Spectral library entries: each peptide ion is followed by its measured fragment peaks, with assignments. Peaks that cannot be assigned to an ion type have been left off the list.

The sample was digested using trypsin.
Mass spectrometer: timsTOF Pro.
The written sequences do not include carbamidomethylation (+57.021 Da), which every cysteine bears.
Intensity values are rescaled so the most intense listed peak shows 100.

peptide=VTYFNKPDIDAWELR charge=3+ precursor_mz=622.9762
441.190(22) = int. PDID
674.354(54) = y5
752.372(15) = y12(2+)
752.871(26) = y12(2+) iso1
753.383(17) = b6
789.385(32) = y6
825.396(27) = y13-NH3(2+)
833.904(100) = y13(2+)
884.420(15) = y14(2+)
902.459(29) = y7
1114.536(76) = y9
P(correct): 0.99

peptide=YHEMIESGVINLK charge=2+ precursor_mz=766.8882
301.125(85) = b2
374.232(48) = y3
430.176(23) = b3
470.290(12) = y4-NH3
487.317(35) = y4
533.215(17) = a4
561.214(37) = b4
637.289(12) = b11(2+)
643.404(25) = y6
646.297(19) = a5
674.288(48) = b5
685.355(100) = y12(2+)
693.825(20) = b12(2+)
713.424(12) = y7-NH3
730.446(31) = y7
757.884(21) = prec-H2O(2+)
803.332(54) = b6
842.463(13) = y8-NH3
859.485(95) = y8
947.371(30) = b8
972.573(19) = y9
1046.440(56) = b9
1085.600(11) = y10-H2O
1103.597(38) = y10
1159.531(13) = b10
1232.644(58) = y11
1273.563(12) = b11
P(correct): 0.99